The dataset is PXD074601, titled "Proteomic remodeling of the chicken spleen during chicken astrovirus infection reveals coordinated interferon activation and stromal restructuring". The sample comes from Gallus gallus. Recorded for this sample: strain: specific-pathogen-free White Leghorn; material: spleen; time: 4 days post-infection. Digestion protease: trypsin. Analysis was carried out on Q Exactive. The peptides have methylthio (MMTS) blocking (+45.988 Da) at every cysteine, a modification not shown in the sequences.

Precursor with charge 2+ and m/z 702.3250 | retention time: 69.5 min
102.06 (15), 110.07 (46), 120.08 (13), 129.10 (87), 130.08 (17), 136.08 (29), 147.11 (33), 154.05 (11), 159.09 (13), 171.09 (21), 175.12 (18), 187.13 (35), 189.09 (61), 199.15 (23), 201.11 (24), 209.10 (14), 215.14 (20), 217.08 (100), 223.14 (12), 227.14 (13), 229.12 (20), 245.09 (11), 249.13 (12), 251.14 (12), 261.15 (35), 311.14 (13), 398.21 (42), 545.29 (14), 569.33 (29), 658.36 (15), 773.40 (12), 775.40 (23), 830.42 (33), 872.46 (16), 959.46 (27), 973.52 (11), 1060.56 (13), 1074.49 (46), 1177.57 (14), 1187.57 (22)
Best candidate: SELDEGDLFHGGK 99%
Formula: C60H90N16O23 | Calculated mass: 1402.6365 Da | Precursor mass error: -0.7 ppm | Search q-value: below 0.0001 | Species: Gallus gallus | Neutral mass: 1402.635 Da | Residues whose order the peaks leave open: S1-E2
Assignments: imm. E 102.06 | imm. H 110.07 | imm. F 120.08 | y1-H2O 129.10 | y1 147.11 | a2 189.09 | b2 217.08 | internal-LD 229.12 | y3 261.15 | y4 398.21 | y5 545.29 | y6 658.36 | y7 773.40 | y8 830.42 | y9 959.46 | y10 1074.49 | y11 1187.57